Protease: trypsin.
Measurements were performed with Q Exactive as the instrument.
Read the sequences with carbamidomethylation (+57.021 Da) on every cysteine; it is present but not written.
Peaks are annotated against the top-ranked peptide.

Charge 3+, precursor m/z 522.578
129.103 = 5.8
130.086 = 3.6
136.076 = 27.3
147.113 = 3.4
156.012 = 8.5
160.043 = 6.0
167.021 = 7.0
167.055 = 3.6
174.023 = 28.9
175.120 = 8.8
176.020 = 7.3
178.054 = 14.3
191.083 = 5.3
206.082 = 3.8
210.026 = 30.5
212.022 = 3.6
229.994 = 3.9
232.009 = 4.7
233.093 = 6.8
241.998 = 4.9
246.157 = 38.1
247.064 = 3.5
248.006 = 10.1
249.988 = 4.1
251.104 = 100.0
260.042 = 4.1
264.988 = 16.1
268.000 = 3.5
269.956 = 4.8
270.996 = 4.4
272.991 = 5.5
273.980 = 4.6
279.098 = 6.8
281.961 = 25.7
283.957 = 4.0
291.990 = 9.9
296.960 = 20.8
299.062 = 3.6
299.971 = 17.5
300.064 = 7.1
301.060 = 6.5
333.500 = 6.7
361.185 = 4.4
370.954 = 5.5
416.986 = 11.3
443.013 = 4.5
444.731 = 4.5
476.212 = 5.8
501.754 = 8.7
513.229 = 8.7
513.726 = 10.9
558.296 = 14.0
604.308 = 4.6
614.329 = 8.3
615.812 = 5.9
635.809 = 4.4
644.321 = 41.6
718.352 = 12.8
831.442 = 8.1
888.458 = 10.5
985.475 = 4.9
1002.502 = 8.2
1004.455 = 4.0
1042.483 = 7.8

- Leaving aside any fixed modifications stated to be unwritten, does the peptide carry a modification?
  None to report.

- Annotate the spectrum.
  136.076: Imm-Y, 175.120: y(1), 246.157: y(2), 251.104: a(2), 279.098: b(2), 361.185: y(3), 444.731: y(8)++, 476.212: y(4), 501.754: y(9)++, 558.296: y(10)++, 604.308: y(5), 615.812: y(11)++, 635.809: y(12)-NH3++, 644.321: y(12)++, 718.352: y(6), 831.442: y(7), 888.458: y(8), 985.475: y(9)-NH3, 1002.502: y(9)

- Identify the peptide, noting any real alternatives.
  DYGDLNGLNKDDAR (prob. 0.99)